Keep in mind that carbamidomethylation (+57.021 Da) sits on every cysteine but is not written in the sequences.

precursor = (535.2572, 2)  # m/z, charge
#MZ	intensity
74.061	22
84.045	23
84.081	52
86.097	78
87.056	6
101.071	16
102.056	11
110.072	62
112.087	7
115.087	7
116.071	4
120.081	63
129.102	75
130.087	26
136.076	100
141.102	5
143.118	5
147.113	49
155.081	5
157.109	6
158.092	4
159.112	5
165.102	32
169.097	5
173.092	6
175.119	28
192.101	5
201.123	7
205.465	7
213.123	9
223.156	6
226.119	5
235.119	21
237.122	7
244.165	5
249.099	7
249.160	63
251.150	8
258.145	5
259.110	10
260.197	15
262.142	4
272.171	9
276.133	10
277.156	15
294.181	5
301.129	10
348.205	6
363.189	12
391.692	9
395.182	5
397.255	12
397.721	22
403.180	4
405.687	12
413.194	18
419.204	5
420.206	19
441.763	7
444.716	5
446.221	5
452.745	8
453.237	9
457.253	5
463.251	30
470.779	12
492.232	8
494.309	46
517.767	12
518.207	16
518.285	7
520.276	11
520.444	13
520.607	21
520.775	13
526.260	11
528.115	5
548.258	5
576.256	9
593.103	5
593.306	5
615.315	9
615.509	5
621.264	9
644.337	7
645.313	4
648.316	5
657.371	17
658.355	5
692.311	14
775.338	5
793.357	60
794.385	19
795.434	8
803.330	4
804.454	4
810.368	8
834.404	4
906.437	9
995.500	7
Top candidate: YLTAEETDK
Estimated probability: 99%
Elemental formula: C46H72N10O19; Mass error: +2.2 ppm; Matched intensity: 42%; Backbone bonds with an ion: 8 of 8; Neutral mass: 1068.500 Da; Order not fixed by the main ion series: none
Peak labels:
74.061: T immonium
84.045: E-H2O immonium
84.081: K-NH3 immonium
86.097: L/I immonium
102.056: E immonium
129.102: y(1)-H2O+
130.087: y(1)-NH3+
136.076: Y immonium
147.113: y(1)+
249.160: a(2)+
262.142: y(2)+
277.156: b(2)+
363.189: y(3)+
444.716: y(8)-H2O++
492.232: y(4)+
526.260: p-H2O++
621.264: y(5)+
692.311: y(6)+
775.338: y(7)-H2O+
793.357: y(7)+
906.437: y(8)+

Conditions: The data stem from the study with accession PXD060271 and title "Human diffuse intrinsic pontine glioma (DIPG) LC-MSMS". organism=Homo sapiens. Experimental condition: material: cells; extract: anti-Flag immunoprecipitation. Digestion: trypsin. Tandem mass spectra were obtained on Q Exactive HF by means of HCD fragmentation.